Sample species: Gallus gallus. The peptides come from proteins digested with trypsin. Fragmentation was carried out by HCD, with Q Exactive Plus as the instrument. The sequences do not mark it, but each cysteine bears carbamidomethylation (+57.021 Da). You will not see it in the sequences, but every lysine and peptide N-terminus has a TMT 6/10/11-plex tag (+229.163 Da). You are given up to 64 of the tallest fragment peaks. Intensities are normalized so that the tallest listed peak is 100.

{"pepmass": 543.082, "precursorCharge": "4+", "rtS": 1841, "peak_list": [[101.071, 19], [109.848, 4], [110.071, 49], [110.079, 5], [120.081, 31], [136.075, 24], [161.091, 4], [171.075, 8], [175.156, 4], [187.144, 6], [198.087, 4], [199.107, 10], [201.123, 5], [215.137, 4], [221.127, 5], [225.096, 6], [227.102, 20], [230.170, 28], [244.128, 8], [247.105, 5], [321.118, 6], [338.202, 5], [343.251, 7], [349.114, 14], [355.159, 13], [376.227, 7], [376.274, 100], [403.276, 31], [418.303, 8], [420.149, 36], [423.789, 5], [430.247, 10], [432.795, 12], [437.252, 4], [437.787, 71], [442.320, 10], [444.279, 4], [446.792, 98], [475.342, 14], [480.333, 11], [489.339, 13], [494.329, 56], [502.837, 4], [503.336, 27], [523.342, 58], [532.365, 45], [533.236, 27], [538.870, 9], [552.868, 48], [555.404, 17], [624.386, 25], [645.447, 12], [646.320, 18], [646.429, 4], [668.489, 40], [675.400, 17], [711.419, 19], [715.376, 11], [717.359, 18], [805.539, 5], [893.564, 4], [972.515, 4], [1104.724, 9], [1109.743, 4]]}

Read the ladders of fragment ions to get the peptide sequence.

The precursor appears at m/z 543.082 with charge 4+; its neutral mass is 2168.299 Da.

y fragments, read from the C-terminus, starting with one water and one proton (19.018):
y1 376.274: +357.256 = K(+229.16)
y2 523.342: +147.068 = F
y3 624.386: +101.044 = T
y4 711.419: +87.033 = S
Intact peptide (MH+) less the final y ion: 1457.89 = a gap, left open

b series read N-terminus first; origin at a proton (1.007):
b1 343.251: +342.244 = L/I with the terminal +229.16
b2 442.320: +99.069 = V
b3 555.404: +113.084 = L/I
b4 668.489: +113.085 = L/I
b5 805.539: +137.050 = H
b? 1104.724: +299.185 = a gap, left open

Between the cleavages of b 1104.724 and y 711.419, by the precursor mass: 354.17 = a gap, left open

These singly charged ions give only part of the sequence: LVLLH[299.185 Da][354.17 Da]STFK. Each L may be isoleucine.

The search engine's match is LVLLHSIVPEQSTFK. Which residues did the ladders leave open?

299.185 = SIV (calculated 299.185)
354.17 = PEQ (calculated 354.154)
Its calculated mass is 2168.297 Da, and the precursor gives 2168.299.

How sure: near certain, 99%
Marked peaks:
mz,ion
101.071,imm Q
110.071,imm H
120.081,imm F
199.107,internal PE-CO
201.123,internal SI
225.096,internal HS
227.102,internal PE
230.170,cleaved tag
343.251,b1
355.159,internal PEQ
376.274,y1
403.276,b5²⁺
437.252,internal HSIV
437.787,b6-H2O²⁺
442.320,b2
446.792,b6²⁺
494.329,b7-H2O²⁺
503.336,b7²⁺
523.342,y2
552.868,b8²⁺
555.404,b3
624.386,y3
668.489,b4
711.419,y4
805.539,b5
1104.724,b8